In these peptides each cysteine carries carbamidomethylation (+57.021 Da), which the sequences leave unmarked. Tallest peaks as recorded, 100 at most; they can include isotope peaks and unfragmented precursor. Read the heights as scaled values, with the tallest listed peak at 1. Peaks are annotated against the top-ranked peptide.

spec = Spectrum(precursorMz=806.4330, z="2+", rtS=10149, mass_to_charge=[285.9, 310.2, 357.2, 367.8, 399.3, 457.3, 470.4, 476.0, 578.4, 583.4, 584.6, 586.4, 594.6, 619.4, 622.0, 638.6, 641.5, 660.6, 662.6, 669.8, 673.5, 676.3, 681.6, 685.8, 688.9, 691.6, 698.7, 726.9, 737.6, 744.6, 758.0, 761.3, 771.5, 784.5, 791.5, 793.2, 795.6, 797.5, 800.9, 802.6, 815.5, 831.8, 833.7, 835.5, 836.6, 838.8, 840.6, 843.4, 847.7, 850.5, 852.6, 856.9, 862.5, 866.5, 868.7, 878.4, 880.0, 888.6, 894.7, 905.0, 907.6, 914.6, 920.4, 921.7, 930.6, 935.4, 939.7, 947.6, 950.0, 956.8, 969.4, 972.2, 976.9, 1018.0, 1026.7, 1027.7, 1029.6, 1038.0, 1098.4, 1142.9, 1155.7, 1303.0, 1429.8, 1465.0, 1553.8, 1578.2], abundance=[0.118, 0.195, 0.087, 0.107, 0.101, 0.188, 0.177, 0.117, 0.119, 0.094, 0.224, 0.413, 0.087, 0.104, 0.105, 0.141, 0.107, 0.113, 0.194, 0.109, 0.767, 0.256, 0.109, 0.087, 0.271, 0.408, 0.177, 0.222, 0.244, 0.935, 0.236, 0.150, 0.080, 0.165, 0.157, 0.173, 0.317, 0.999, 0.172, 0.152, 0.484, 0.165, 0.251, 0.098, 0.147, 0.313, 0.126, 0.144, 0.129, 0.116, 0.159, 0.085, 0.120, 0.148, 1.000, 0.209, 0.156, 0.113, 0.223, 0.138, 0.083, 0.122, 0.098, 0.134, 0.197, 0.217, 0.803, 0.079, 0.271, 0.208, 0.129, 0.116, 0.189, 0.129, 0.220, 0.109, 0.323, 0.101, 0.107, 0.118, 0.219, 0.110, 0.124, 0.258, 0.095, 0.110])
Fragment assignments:
- 868.7: b9
- 744.6: y6
- 939.7: b10
- 673.5: y5
- 815.5: y7
- 586.4: y4
- 1029.6: y9
- 1026.7: b11
- 1155.7: b12
- 310.2: y2
- 457.3: y3
- 470.4: b5
- 921.7: b10-H2O
- 840.6: a9
- 914.6: y8
- 850.5: b9-H2O
- 1027.7: b11 isotope
- 399.3: b4
- 583.4: b6
Best match: DIGLALDVAASEFYK
Conf.: 99%
Other contenders: none in contention
Modified residues: none
Formula: C74H114N16O24
Theoretical neutral mass: 1610.8192 Da
Mass error: +20.0 ppm
Backbone bonds with an ion: 10 of 14
From protein: Enolase (eno, A0A975BAD1)
Protein positions: 236-250
Neutral mass: 1610.851 Da
Order not shown by the fragments: D1-L4, Y14-K15

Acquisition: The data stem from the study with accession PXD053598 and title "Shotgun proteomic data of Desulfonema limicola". The sample was taken from Desulfonema limicola str. Jadebusen. Proteogenomic study of substrate-dependent catabolic and regulatory networks in the sulfate-reducing family Desulfobacteraceae. This dataset covers shotgun proteomes (soluble fraction) of Desulfonema limicola grown anaerobically with different organic substrates, here butyrate and a fatty acid mix, in biological replicates. The proteins underwent trypsin digestion. Recorded on Bruker Daltonics amaZon series. Expect fragment mass errors of up to 0.5 m/z.